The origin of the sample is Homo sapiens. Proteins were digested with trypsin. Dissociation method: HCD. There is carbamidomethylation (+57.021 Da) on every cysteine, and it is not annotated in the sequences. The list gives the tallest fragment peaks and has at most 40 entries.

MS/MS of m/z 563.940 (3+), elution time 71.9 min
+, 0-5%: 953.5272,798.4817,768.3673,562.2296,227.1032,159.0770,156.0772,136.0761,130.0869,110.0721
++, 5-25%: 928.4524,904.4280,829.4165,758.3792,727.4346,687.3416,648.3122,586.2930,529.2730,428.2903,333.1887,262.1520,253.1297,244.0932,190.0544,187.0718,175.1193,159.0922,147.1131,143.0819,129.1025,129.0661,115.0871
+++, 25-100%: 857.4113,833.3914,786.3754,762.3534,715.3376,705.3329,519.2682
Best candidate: SRVADGEAAAGGEWASR 99%
Mods: none
Elemental formula: C69H108N24O26
Intensity explained: 88%
Bonds covered: 12 of 16
Protein's organism: Homo sapiens
Annotated peaks: y7 at 762.3534, b7 at 715.3376, b8 at 786.3754, y8 at 833.3914, y4 at 519.2682, b9 at 857.4113, y6 at 705.3329, y3 at 333.1887, b5 at 529.2730, imm(W) at 159.0922, internal AD at 187.0718, y1 at 175.1193, a9 at 829.4165, internal AA at 143.0819, y9 at 904.4280, a8 at 758.3792, internal AA-CO at 115.0871, y2 at 262.1520, y5 at 648.3122, internal ADG at 244.0932, b6 at 586.2930, internal AG at 129.0661, a7 at 687.3416, b10 at 928.4524, b8-H2O at 768.3673, internal AS at 159.0770